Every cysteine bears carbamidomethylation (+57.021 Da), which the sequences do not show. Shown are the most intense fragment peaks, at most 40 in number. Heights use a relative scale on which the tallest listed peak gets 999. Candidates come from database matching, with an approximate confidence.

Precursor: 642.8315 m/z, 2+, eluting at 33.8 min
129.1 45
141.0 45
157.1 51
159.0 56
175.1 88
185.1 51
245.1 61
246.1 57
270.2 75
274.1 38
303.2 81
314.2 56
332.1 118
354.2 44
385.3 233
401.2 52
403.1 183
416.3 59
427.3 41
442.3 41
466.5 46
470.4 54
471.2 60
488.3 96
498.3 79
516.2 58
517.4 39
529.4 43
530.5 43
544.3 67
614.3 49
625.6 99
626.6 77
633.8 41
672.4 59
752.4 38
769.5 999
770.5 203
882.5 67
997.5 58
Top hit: ASEDLPQQLQR (confidence 0.99)
Mods: none
Monoisotopic mass: 1283.6470 Da
Error: +1.1 ppm
Cleavages seen: 9 of 10
Precursor neutral mass: 1283.648 Da
Identified fragments: 141.0 b2-H2O, 157.1 y1-H2O, 159.0 b2, 175.1 y1, 270.2 b3-H2O, 303.2 y2, 385.3 y6++, 403.1 b4, 416.3 y3, 488.3 a5, 498.3 b5-H2O, 516.2 b5, 544.3 y4, 672.4 y5, 752.4 y6-NH3, 769.5 y6, 770.5 y6 13C, 882.5 y7, 997.5 y8

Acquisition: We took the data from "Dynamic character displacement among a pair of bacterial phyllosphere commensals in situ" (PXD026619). The study's record names Rhizobium sp. Leaf68 and Sphingomonas sp. Leaf257. The protease here was trypsin. Recorded with HCD fragmentation (instrument: Orbitrap Fusion). Low-resolution MS/MS; allow 0.5 m/z on fragment masses.